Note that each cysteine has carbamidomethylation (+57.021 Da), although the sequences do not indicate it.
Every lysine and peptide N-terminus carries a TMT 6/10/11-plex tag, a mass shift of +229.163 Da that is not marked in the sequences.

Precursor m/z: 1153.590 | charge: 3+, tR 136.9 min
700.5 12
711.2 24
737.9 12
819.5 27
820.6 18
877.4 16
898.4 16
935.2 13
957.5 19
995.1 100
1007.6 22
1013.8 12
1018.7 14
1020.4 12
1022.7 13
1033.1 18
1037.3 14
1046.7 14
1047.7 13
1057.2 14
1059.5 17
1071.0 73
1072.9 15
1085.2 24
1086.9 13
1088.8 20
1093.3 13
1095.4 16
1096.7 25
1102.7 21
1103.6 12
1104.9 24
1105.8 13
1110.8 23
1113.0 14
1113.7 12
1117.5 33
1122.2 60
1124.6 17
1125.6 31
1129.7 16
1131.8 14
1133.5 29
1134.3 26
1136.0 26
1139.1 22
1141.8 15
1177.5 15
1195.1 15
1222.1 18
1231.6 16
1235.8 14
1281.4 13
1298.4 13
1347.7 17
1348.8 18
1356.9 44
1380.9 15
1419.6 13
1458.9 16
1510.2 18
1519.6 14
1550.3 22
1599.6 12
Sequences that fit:
  EALTQFIEEESLSDYDRDAEASLAAVK	90%
Mods: only the fixed ones; Elemental formula: C145[13C]8H242N34[15N]2O54; Theoretical neutral mass: 3457.7506 Da; Matched intensity: 9%; Cleavages seen: 5 of 26; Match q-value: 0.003; Source protein: Ferry endosomal RAB5 effector complex subunit 3 (FERRY3, Q9NQ89); Location: 63-89; Organism: Homo sapiens; Neutral mass: 3457.748 Da
Peak annotations: y13++ = 819.5; y17++ = 1020.4; y18++ = 1085.2; y9 = 1088.8; b10 = 1419.6; y24++ = 1458.9

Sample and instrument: Derived from Homo sapiens. Sample conditions: fraction: 17. Digestion of the proteins employed trypsin. Data were collected with CID fragmentation on Orbitrap Fusion Lumos. Fragment m/z values are accurate only to about 0.5.